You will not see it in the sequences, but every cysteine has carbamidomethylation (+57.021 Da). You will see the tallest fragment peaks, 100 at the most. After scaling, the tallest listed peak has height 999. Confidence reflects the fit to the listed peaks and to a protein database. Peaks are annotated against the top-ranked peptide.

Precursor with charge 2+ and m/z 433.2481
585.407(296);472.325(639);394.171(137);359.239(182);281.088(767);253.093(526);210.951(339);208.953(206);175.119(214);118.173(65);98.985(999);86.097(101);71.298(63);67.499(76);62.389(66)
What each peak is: y1 at 175.119 | y3 at 359.239 | y4 at 472.325 | y5 at 585.407 | b2 at 281.088 | b3 at 394.171 | a2 at 253.093 | imm. L/I at 86.097
Assignment: S[Phospho]LLLLAR
Estimated probability: 99%
Mods: phosphorylation on S1
Formula: C36H69N10O12P
Calculated monoisotopic mass: 864.4834 Da
Precursor mass error: -2.0 ppm
Cleavages seen: 4 of 6
Neutral mass: 864.482 Da

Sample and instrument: The biological source of the sample is Homo sapiens. Anti-HA immunoprecipitation on protein G beads, limited trypsin proteolysis 6 min on ice (0/7/14 ng/uL), SDS-PAGE, lanes cut into 8 slices, in-gel tryptic digestion, nanoLC-MS/MS on Q Exactive. Conditions of this sample: run type: fraction series; strain: HEK293T Hsp90β knockout clone 19; material: HA-tag immunopurified Hsp90β complexes from transfected cells; treatment: limited proteolysis with trypsin; dose: 14 ng/uL trypsin; time: 6 min on ice; medium: DMEM with 10% FBS; extract: SDS-PAGE gel slices, in-gel tryptic digest; fraction: gel slice G. The peptides were measured on Q Exactive HF.